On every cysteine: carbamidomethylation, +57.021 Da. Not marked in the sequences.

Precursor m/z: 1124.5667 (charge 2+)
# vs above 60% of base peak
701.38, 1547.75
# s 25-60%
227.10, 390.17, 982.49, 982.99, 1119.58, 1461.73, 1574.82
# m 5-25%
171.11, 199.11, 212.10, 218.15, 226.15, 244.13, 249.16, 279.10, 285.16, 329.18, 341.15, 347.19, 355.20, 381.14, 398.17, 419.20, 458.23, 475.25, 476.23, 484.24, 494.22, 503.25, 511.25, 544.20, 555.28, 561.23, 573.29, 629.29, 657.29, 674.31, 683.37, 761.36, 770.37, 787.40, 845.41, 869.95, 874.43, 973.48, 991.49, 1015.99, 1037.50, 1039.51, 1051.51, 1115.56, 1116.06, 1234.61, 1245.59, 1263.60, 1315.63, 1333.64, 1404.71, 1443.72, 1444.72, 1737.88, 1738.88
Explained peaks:
218.15  y2 +AK
347.19  y3 +E
476.23  y4 +E
701.38  y6 +PK
1119.58  y9 +FRD
1234.61  y10 +D
1404.71  y12 +GI
1461.73  y13 +G
1574.82  y14 +I
1737.88  y15 +Y
982.49  y17^2 +PE
1039.51  y18^2 +N
171.11  b2 +IG
285.16  b3 +N
511.25  b5 +PE
674.31  b6 +Y
787.40  b7 +I
1547.75  b14
1015.99  b18^2
1051.51  b19^2 +A
329.18  y3-18
458.23  y4-18
683.37  y6-18
1443.72  y13-18
973.48  y17-18^2
494.22  b5-17
657.29  b6-17
770.37  b7-17
1115.56  p-18^2
1116.06  p-17^2
199.11  int PE-28
212.10  int NP
226.15  int PK
227.10  int PE
341.15  int NPE
355.20  int PKE
390.17  int PEY
398.17  int GNPE
419.20  int DFR
484.24  int PKEE
503.25  int PEYI
555.28  int PKEEA
982.99  y17^2 iso1
1444.72  y13-18 iso1
1738.88  y15 iso1
Putative peptide: IGNPEYIGGIDFRDPKEEAK
Assignment confidence: very strong
Other possibilities: none
Modified residues: none
Mass error: +0.7 ppm
Bonds covered: 13 of 19
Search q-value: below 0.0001
Protein match: 5'-nucleotidase (nutA, B6EHI5)
Protein positions: 182-201
Organism: Aliivibrio salmonicida
Residues whose order the peaks leave open: I1-G2, P4-E5, G9-I10, F12-D14, P15-K16

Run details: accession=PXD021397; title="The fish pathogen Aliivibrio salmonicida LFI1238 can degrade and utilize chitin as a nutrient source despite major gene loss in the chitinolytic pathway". Sample origin: Aliivibrio salmonicida LFI1238. Sample conditions: strain: LFI1238; medium: minimal medium with 1% beta-chitin as sole carbon source; time: mid-exponential phase. Protease: trypsin. For these measurements the instrument was Q Exactive and fragmentation was done by HCD.